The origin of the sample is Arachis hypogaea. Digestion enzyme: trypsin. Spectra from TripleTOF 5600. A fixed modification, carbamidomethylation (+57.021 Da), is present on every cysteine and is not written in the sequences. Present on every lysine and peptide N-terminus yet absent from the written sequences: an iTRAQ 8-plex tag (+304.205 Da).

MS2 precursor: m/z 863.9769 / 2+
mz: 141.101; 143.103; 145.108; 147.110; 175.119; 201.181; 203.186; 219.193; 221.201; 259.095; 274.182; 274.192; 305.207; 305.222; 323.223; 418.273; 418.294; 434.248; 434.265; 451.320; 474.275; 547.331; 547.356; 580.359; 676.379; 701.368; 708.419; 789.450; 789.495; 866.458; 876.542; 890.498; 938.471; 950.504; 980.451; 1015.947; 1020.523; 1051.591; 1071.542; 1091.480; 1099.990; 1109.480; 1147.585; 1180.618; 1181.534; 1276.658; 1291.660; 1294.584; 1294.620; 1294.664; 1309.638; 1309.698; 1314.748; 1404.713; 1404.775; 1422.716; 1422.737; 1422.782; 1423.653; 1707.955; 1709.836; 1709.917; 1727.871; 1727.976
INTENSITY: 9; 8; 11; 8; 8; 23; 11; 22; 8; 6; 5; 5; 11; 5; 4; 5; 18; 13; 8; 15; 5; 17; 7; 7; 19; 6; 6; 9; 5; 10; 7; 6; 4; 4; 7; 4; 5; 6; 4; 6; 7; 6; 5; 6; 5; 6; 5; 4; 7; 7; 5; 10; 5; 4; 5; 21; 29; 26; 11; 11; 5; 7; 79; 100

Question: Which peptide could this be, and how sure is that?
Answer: LEEITEQEK (confidence 99%)

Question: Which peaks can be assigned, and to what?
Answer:
- b1, 418.294
- y1, 451.320
- b2, 547.331
- y2, 580.359
- b3, 676.379
- y3, 708.419
- b4, 789.450
- b5, 890.498
- y6, 1051.591
- y7, 1180.618
- b8, 1276.658
- y8-H2O, 1291.660
- y8, 1309.698

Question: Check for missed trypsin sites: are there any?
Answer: No, none.

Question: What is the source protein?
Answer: Alpha-1,4 glucan phosphorylase (Ahy_B01g051884, A0A445AN05), residues 131 to 139 (not unique: other genes encoding it, 1).

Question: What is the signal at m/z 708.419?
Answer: At m/z 708.419: y3, corresponding to the last 3 residues (QEK), charge 1+.

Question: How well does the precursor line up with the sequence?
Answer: Theoretical m/z = 863.9878, thus error = -12.6 ppm.